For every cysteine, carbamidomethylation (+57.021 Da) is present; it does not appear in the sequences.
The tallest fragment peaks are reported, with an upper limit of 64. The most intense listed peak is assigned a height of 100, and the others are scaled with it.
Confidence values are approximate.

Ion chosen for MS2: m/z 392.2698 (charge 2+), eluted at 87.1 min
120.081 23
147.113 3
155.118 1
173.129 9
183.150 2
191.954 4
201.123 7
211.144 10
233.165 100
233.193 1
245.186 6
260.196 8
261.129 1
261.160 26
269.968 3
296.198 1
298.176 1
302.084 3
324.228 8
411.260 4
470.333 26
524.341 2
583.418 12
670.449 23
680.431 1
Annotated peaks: 147.11 y(1) | 260.20 y(2) | 470.33 y(4) | 583.42 y(5) | 670.45 y(6) | 201.12 b(2) | 411.26 b(4) | 524.34 b(5) | 296.20 b(3)-H2O | 173.13 a(2) | 298.18 int(SLP) | 324.23 int(LPL)
Best hit: LSLPLIK (confidence 0.99)
Molecular formula: C38H70N8O9; Calculated monoisotopic mass: 782.5266 Da; Organism: Liquorilactobacillus hordei; Neutral mass: 782.525 Da

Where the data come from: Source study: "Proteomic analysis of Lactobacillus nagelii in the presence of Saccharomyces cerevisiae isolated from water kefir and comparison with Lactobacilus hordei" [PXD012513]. Recorded for this sample: organism: Liquorilactobacillus hordei; strain: TMW 1.1822; material: whole culture cells; treatment: none (single culture); time: 10 hour; medium: water kefir medium. Cleaved with trypsin. These are HCD spectra acquired on Q Exactive HF.